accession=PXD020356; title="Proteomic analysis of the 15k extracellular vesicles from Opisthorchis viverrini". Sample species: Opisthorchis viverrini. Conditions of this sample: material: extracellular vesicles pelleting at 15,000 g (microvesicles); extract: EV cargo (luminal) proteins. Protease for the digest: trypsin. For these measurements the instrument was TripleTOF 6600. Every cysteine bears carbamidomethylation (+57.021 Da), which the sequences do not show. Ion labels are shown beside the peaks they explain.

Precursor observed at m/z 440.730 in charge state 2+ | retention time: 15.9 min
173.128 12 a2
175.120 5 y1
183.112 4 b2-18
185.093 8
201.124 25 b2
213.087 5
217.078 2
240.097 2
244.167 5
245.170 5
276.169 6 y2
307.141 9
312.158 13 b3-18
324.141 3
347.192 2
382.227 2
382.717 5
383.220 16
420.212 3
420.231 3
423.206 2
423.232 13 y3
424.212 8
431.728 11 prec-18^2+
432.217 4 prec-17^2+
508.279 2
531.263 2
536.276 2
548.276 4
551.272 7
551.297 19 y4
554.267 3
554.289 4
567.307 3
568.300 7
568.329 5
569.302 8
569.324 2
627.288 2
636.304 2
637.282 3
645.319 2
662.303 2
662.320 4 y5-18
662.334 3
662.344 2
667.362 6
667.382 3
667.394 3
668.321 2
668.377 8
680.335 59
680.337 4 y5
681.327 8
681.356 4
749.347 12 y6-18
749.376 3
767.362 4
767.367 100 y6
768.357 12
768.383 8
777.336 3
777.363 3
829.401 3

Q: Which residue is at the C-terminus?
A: Arginine [R].

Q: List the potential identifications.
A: ISEQFTR
Estimated confidence: confident

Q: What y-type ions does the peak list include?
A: y1, y2, y3, y4, y5 and y6.